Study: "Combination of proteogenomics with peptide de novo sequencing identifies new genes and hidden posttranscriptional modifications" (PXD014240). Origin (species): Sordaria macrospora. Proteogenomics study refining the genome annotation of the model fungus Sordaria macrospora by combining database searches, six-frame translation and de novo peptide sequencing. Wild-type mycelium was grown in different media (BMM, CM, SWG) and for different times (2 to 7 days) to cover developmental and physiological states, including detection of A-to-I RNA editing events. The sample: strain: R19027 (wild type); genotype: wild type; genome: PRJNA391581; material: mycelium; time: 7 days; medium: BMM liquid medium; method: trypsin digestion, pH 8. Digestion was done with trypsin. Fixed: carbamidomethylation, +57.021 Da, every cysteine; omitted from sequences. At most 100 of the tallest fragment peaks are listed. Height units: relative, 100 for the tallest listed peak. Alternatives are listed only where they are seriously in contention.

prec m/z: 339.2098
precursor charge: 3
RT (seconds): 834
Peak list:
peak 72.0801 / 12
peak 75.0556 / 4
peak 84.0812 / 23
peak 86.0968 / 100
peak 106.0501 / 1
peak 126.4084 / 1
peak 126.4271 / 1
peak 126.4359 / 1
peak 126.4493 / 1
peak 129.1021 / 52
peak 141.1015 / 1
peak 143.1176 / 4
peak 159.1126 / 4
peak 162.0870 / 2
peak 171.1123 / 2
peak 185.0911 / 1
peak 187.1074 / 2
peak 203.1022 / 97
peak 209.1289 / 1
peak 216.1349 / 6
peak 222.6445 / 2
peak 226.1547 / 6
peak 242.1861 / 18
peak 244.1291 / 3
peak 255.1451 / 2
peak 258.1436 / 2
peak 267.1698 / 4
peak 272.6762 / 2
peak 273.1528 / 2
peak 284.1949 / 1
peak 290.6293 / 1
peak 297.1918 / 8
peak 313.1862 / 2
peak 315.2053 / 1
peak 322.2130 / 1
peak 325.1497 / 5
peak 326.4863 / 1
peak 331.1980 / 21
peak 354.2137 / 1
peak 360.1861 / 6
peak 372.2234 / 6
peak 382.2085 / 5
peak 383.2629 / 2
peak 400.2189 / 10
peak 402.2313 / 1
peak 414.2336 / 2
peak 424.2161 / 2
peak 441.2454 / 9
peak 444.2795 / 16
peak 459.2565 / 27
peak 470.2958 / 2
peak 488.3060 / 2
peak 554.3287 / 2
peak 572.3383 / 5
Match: SKVSGLLKPS, 0.99
Explained intensity: 77%
Bond coverage: 8 of 9
Termini: one end was not made by the enzyme
Residues the ladder does not order: S1-K2
What each peak is: 72.08 (V immonium); 84.08 (K-NH3 immonium); 86.10 (L/I immonium); 106.05 (y1+); 143.12 (int(GL-CO)); 159.11 (int(VS-CO)); 171.11 (int(GL)); 185.09 (y2-H2O+); 187.11 (int(VS)); 203.10 (y2+); 216.13 (b2+); 222.64 (y4++); 226.15 (int(KP)); 242.19 (int(LK)); 244.13 (int(VSG)); 258.14 (int(SGL)); 284.19 (int(GLL)); 297.19 (b3-H2O+); 313.19 (y3-H2O+); 315.21 (b3+); 331.20 (y3+); 372.22 (int(KVSG)); 402.23 (b4+); 441.25 (b5-H2O+); 444.28 (y4+); 459.26 (b5+); 554.33 (b6-H2O+); 572.34 (b6+)